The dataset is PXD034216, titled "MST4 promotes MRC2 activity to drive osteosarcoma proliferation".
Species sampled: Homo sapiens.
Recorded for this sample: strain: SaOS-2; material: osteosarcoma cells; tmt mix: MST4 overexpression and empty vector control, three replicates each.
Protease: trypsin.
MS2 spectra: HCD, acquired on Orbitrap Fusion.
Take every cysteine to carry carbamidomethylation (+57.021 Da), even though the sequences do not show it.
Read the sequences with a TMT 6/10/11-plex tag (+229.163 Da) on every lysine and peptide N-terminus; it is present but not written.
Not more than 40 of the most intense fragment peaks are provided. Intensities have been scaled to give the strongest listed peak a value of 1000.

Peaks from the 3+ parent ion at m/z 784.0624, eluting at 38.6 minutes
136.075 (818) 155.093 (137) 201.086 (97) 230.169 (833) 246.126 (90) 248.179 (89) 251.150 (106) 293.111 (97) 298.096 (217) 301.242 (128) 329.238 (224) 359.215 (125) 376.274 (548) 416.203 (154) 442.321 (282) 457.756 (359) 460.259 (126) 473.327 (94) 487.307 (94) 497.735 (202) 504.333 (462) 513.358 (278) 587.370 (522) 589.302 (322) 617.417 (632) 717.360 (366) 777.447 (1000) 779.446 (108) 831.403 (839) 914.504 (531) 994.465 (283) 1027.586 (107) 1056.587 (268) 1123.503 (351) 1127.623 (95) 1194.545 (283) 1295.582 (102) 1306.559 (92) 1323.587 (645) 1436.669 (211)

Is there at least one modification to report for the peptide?
No, none to report.

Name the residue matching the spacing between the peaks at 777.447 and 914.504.
Subtraction gives 137.057, which matches the residue mass of histidine (H) (137.059).

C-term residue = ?
Residue: lysine (K).

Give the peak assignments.
* 136.075 = Imm-Y
* 201.086 = int. EA
* 230.169 = intact tag
* 251.150 = int. IH
* 293.111 = int. YE
* 298.096 = int. HC
* 359.215 = b1
* 376.274 = y1
* 457.756 = y5++
* 460.259 = b2
* 487.307 = y2-NH3
* 504.333 = y2
* 589.302 = b3
* 617.417 = y3
* 717.360 = b4
* 777.447 = y4
* 831.403 = b5
* 914.504 = y5
* 994.465 = b6
* 1027.586 = y6
* 1123.503 = b7
* 1194.545 = b8
* 1306.559 = b9-NH3
* 1323.587 = b9
* 1436.669 = b10

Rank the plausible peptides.
ETEQNYEAEIHCLQK, 0.99

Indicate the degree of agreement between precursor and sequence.
The expected m/z is 784.0632, making the error -1.0 ppm.

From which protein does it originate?
A-kinase anchor protein 9 (AKAP9, Q99996), residues 1356 to 1370.

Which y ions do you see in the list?
y1, y2, y3, y4, y5 and y6.

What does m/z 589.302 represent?
The ion b3 gives the peak at m/z 589.302; it corresponds to the first 3 residues (ETE), charge 1+.